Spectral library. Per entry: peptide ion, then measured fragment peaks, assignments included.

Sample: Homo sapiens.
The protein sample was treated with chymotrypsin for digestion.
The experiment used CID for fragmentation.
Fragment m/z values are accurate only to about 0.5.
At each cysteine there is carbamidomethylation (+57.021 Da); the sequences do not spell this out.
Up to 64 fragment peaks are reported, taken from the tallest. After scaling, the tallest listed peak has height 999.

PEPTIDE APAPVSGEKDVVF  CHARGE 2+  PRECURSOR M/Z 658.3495
229.24 [140];
380.25 [178];
408.29 [145] <a5>;
436.28 [219] <b5>;
442.25 [175];
454.29 [154];
465.23 [126];
490.49 [367] <y9^2>;
491.41 [244];
492.29 [283];
493.35 [678];
502.30 [173];
512.38 [116];
513.28 [164];
526.45 [269];
527.34 [226];
529.90 [298];
538.84 [207] <y10^2>;
541.33 [178];
543.92 [139];
545.12 [124];
561.97 [562];
566.99 [215];
575.98 [999] <b12^2>;
577.37 [258];
591.45 [136];
592.53 [157];
599.23 [134];
600.60 [350];
603.21 [154];
604.30 [143];
621.69 [171];
622.93 [189] <y12^2>;
628.25 [125];
636.53 [175];
638.22 [146];
640.29 [760];
641.21 [140];
646.24 [119];
648.71 [141];
649.54 [539] <precursor-18^2>;
652.05 [188];
709.34 [124] <b8>;
712.36 [187];
713.44 [119];
715.41 [274];
716.36 [117];
786.40 [196];
813.34 [152];
814.34 [175];
815.44 [130];
880.44 [161] <y8>;
886.70 [202];
900.61 [465];
901.60 [123];
911.50 [157];
979.51 [139] <y9>;
1030.44 [136];
1051.56 [480] <b11>;
1052.59 [138] <b11 iso1>;
1076.55 [391] <y10>;
1086.48 [163];
1087.48 [276];
1150.53 [143] <b12>
Assignment confidence: confident

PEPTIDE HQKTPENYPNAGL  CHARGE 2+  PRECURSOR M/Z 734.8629
266.11 [173] <b2>;
459.25 [213];
471.26 [859] <y5>;
472.25 [188] <y5 iso1>;
509.42 [151];
530.27 [150];
587.60 [126];
588.31 [168];
592.71 [154];
603.34 [161];
605.39 [266];
613.51 [150];
623.46 [280];
626.93 [319];
632.15 [495];
632.97 [159];
634.30 [332] <y6>;
640.77 [505];
641.40 [146];
645.36 [160];
651.99 [196];
653.03 [140];
654.04 [158];
657.44 [187];
658.79 [164];
660.16 [152];
660.96 [197];
666.44 [267] <y12^2>;
669.42 [560] <b12^2>;
675.16 [727];
675.95 [176];
682.67 [187];
686.03 [169];
690.28 [313];
691.78 [463];
694.78 [360];
704.25 [126];
712.54 [144];
716.51 [639];
717.46 [709];
718.45 [152];
722.57 [130];
723.18 [185];
726.00 [819] <precursor-18^2>;
727.07 [124];
822.81 [311];
835.45 [246] <b7>;
837.51 [136];
838.45 [125];
887.22 [145];
896.67 [214];
897.72 [221];
974.50 [547] <y9>;
980.44 [174] <b8-18>;
981.48 [215] <b8-17>;
987.88 [223];
998.49 [999] <b8>;
999.48 [309] <b8 iso1>;
1012.32 [276];
1037.03 [139];
1037.78 [136];
1075.56 [231] <y10>;
1203.62 [419] <y11>;
1204.60 [136] <y11 iso1>
Assignment confidence: confident